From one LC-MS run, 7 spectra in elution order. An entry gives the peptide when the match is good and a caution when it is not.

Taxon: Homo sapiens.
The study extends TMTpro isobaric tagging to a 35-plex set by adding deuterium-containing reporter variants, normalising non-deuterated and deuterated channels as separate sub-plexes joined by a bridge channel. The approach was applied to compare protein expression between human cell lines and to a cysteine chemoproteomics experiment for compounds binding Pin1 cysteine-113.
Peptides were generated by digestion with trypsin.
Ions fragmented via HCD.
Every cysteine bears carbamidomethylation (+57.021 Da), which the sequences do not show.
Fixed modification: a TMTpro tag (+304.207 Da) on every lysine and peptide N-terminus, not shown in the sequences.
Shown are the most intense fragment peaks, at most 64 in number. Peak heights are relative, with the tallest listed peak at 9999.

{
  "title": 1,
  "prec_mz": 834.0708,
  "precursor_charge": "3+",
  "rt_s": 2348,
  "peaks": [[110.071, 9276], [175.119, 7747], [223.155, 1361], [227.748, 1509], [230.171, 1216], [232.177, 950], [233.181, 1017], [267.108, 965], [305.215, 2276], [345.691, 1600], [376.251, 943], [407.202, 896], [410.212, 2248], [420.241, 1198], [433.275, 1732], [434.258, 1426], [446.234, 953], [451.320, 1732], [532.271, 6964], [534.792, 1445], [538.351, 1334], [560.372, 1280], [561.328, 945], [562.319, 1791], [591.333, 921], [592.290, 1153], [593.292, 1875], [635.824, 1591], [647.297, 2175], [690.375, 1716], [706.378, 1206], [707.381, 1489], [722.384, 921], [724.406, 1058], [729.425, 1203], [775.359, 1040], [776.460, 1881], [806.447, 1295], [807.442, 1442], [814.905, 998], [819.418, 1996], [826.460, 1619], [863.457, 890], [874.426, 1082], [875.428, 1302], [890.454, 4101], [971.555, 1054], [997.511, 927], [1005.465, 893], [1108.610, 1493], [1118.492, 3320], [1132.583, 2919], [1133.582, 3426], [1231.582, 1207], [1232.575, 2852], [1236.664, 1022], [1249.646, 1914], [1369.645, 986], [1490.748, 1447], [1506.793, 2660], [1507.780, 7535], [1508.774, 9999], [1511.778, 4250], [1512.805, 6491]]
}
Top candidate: EQQEAIEHIDEVQN(deam)EIDR, confident
Elemental formula: C98[13C]7H167N27[15N]2O41
Theoretical neutral mass: 2499.2050 Da
Measured neutral mass: 2499.191 Da
Fragment assignments: 110.071 immonium H, 175.119 y1, 305.215 cleaved tag, 434.258 b1, 532.271 y4, 562.319 b2, 647.297 y5, 690.375 b3, 775.359 y6, 819.418 b4, 874.426 y7, 890.454 b5, 1118.492 y9, 1132.583 b7, 1133.582 b7 iso1, 1231.582 y10

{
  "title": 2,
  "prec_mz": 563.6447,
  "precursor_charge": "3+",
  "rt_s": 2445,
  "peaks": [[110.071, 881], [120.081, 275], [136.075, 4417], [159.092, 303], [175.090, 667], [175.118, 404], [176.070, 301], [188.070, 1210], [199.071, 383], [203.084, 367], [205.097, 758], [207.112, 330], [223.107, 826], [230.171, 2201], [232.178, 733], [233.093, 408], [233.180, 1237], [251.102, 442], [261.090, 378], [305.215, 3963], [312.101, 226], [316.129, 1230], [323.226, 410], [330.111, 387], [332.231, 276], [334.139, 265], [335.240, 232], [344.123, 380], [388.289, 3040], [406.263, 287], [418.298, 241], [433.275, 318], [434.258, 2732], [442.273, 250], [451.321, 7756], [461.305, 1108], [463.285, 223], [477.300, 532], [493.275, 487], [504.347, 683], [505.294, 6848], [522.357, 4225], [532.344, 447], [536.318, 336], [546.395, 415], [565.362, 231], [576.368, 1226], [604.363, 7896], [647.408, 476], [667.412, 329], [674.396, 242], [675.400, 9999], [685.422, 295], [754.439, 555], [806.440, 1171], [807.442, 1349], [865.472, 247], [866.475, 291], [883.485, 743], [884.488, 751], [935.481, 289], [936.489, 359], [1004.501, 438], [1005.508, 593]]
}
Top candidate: EAVAMES(-h2o)YAK, probable
Elemental formula: C63[13C]14H123N13[15N]4O22S
Theoretical neutral mass: 1687.9100 Da
Species: Homo sapiens
Measured neutral mass: 1687.912 Da
Fragment assignments: 136.075 immonium Y, 175.090 int. AM-CO, 199.071 int. ES(-h2o), 203.084 int. AM, 205.097 int. S(-h2o)Y-CO, 233.093 int. S(-h2o)Y, 261.090 int. ME, 305.215 cleaved tag, 312.101 int. MES(-h2o)-H2O, 330.111 int. MES(-h2o), 406.263 a1, 434.258 b1, 451.321 y1, 477.300 a2, 504.347 y2-H2O, 505.294 b2, 522.357 y2, 576.368 a3, 604.363 b3, 647.408 a4, 667.412 y3-H2O, 675.400 b4, 685.422 y3, 754.439 y4, 806.440 b5, 865.472 y5-H2O, 883.485 y5, 884.488 y5 iso1, 935.481 b6, 1004.501 b7

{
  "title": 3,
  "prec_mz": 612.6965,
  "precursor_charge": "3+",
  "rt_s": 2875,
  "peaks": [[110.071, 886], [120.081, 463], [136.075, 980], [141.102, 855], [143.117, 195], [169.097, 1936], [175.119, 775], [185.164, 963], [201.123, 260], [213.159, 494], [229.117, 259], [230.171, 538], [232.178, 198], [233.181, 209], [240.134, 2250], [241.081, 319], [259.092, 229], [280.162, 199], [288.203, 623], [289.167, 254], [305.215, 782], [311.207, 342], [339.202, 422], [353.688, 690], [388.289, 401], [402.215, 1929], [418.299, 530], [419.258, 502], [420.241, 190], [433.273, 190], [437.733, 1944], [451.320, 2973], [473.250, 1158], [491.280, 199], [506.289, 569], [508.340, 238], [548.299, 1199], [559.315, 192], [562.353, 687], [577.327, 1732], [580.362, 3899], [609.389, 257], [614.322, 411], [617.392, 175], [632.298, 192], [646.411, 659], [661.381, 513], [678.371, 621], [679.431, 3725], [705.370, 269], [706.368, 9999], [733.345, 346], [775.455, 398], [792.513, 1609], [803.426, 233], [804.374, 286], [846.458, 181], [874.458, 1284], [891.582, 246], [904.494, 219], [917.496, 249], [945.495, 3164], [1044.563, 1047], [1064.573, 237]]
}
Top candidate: NSAEPAAVIVEK, confident
Elemental formula: C69[13C]14H140N16[15N]4O25
Theoretical neutral mass: 1835.0650 Da
Species: Homo sapiens
Measured neutral mass: 1835.068 Da
Fragment assignments: 141.102 int. PA-CO, 169.097 int. PA, 185.164 int. VI-CO, 201.123 int. VE-CO, 213.159 int. VI, 229.117 int. VE, 240.134 int. PAA, 305.215 cleaved tag, 339.202 int. PAAV, 419.258 b1, 451.320 y1, 506.289 b2, 559.315 b3-H2O, 562.353 y2-H2O, 577.327 b3, 580.362 y2, 678.371 a4, 679.431 y3, 706.368 b4, 792.513 y4, 803.426 b5, 846.458 a6, 874.458 b6, 891.582 y5, 917.496 a7, 945.495 b7, 1044.563 b8

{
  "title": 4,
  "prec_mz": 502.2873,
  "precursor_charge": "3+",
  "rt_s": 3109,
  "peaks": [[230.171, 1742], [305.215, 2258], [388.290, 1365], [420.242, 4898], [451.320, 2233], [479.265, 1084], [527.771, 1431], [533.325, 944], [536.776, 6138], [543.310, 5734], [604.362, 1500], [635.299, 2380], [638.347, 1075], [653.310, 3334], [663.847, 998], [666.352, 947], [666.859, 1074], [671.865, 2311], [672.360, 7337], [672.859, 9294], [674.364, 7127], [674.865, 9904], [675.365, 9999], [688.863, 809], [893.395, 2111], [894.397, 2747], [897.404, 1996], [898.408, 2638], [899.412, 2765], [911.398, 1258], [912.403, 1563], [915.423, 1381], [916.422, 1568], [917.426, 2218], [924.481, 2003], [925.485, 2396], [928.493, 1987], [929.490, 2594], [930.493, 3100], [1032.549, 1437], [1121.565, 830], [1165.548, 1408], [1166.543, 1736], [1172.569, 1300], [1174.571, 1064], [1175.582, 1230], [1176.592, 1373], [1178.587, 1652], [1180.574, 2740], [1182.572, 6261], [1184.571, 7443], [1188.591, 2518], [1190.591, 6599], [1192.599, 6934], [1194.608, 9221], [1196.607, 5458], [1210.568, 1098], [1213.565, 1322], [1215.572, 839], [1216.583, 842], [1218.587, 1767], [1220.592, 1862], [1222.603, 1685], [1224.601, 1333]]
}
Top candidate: not identified
Measured neutral mass: 1503.840 Da

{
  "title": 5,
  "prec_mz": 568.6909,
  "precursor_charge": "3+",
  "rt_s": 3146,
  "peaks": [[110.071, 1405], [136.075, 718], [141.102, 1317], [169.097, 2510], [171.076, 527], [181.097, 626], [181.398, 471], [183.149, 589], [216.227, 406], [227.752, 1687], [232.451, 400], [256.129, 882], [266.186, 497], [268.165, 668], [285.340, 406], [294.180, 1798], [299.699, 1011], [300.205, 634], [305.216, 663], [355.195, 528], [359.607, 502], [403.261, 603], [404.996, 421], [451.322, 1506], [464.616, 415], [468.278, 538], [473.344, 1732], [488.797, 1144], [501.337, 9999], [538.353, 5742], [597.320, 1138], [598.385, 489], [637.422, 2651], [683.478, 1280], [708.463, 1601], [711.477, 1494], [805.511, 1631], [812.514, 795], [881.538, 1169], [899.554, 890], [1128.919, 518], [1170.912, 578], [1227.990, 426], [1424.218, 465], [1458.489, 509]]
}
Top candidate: PVPITSPAVSK, confident
Elemental formula: C66[13C]14H136N14[15N]4O21
Theoretical neutral mass: 1703.0479 Da
Species: Homo sapiens
Measured neutral mass: 1703.051 Da
Fragment assignments: 141.102 int. PA-CO, 169.097 int. PA, 256.129 int. SPA, 268.165 int. PAV, 305.216 cleaved tag, 403.261 y5 2+, 451.322 y1, 473.344 a2, 501.337 b2, 538.353 y2, 598.385 b3, 637.422 y3, 683.478 a4, 708.463 y4, 711.477 b4, 805.511 y5, 812.514 b5, 881.538 b6-H2O, 899.554 b6

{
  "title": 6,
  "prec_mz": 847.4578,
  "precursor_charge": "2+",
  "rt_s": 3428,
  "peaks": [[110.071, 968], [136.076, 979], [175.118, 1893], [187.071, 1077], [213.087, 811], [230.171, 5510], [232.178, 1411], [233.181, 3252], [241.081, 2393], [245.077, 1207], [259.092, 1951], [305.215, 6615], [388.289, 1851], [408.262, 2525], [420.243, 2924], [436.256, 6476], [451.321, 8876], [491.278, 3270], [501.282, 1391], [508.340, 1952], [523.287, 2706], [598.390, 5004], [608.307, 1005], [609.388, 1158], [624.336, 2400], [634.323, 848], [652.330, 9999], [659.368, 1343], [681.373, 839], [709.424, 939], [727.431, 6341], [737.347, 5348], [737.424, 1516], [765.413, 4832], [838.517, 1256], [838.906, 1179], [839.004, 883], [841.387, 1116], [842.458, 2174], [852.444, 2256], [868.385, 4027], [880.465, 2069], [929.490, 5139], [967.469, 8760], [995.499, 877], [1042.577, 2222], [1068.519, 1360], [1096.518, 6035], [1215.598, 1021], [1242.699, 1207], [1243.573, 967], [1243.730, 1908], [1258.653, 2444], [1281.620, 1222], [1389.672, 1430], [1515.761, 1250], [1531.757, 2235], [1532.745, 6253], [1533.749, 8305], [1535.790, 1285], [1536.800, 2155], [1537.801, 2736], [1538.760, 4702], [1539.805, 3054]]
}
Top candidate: MSEISDEFK, probable
Elemental formula: C62[13C]14H122N12[15N]4O24S
Theoretical neutral mass: 1692.8890 Da
Species: Homo sapiens
Measured neutral mass: 1692.901 Da
Fragment assignments: 245.077 int. DE, 305.215 cleaved tag, 408.262 a1, 436.256 b1, 451.321 y1, 523.287 b2, 598.390 y2, 624.336 a3, 634.323 b3-H2O, 652.330 b3, 709.424 y3-H2O, 727.431 y3, 737.424 a4, 765.413 b4, 842.458 y4, 852.444 b5, 929.490 y5, 967.469 b6, 1042.577 y6, 1068.519 a7, 1096.518 b7, 1215.598 a8, 1243.573 b8, 1258.653 y8

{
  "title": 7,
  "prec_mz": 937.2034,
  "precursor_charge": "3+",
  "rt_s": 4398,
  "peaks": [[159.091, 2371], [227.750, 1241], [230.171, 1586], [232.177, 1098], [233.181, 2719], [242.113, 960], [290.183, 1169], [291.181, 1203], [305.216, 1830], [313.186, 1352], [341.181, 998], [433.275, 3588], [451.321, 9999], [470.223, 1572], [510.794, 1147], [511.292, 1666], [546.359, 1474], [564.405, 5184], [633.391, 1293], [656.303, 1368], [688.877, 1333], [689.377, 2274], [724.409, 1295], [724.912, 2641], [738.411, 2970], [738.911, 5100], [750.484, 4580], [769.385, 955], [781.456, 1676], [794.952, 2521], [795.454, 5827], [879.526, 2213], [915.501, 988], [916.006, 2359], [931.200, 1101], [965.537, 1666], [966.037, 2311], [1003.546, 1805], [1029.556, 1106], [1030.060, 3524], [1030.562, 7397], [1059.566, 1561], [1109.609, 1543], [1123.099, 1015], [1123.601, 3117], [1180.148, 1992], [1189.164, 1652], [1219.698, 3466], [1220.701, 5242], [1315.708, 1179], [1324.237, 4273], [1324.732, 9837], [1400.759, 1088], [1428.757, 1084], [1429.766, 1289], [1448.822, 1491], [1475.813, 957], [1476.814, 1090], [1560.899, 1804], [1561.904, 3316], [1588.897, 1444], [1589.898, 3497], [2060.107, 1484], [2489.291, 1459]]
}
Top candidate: QLSSSGRPTASVIPSGVEWIK via the M+2 peak, confident
Elemental formula: C113[13C]14H209N29[15N]4O37
Theoretical neutral mass: 2806.5838 Da
Species: Homo sapiens
Measured neutral mass: 2808.588 Da (M+2 peak)
Fragment assignments: 159.091 immonium W, 242.113 int. PSG, 305.216 cleaved tag, 341.181 int. PSGV, 433.275 b1, 451.321 y1, 470.223 int. PSGVE, 510.794 b7 2+, 511.292 b7 2+ iso1, 546.359 b2, 564.405 y2, 633.391 b3, 656.303 int. PSGVEW, 688.877 b11 2+, 689.377 b11 2+ iso1, 738.411 b12 2+, 738.911 b12 2+ iso1, 750.484 y3, 794.952 b13 2+, 795.454 y12 2+, 879.526 y4, 915.501 b16 2+, 916.006 b16 2+ iso1, 1003.546 b7-NH3, 1029.556 b18 2+, 1030.060 b18 2+ iso1, 1030.562 b18 2+ iso2, 1123.099 y19-NH3 2+, 1123.601 y19-NH3 2+ iso1, 1219.698 y8, 1220.701 y8 iso1, 1475.813 b12, 1476.814 b12 iso1, 1560.899 a13, 1561.904 a13 iso1, 1588.897 b13, 1589.898 b13 iso1